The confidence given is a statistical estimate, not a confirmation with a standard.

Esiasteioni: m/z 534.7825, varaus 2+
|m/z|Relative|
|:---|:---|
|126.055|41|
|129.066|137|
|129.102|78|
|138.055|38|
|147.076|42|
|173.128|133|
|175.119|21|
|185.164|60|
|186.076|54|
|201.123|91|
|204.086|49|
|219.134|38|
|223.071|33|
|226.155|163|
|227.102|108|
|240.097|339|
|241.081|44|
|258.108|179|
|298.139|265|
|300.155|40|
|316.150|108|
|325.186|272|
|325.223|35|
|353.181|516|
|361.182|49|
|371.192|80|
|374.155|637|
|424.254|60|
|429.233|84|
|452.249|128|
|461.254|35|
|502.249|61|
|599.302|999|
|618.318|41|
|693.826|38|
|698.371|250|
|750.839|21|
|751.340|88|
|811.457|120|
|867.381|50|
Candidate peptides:
1) EQIVPKPEE (near certain)
PTMs: none | Chemical formula: C47H77N11O17 | Monoisotopic mass: 1067.5499 Da | Precursor mass error: +0.5 ppm | Intensity explained: 66% | Bond coverage: 6 of 8 | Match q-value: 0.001 | Protein match: Large ribosomal subunit protein uL22 (RPL17, P18621) | Location: 154-162 | Organism: Homo sapiens | Precursor neutral mass: 1067.550 Da | Specificity: one end was not made by the enzyme
What each peak is: 226.155 internal PK, 227.102 internal PE, 240.097 b2-H2O, 241.081 b2-NH3, 258.108 b2, 300.155 y5^2, 325.223 internal VPK, 353.181 b3-H2O, 371.192 b3, 374.155 y3, 452.249 b4-H2O, 461.254 b8^2, 502.249 y4, 599.302 y5, 698.371 y6, 811.457 y7

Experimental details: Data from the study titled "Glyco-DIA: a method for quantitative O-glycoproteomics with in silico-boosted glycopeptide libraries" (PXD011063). Sample from Homo sapiens. Sample conditions: material: serum; depletion: top 12 abundant proteins depleted; extract: Jacalin lectin enrichment (T/Tn glycopeptides), high-pH fractionated. Enzyme used for proteolysis: trypsin. Fragment spectra were generated by HCD and measured on Orbitrap Fusion.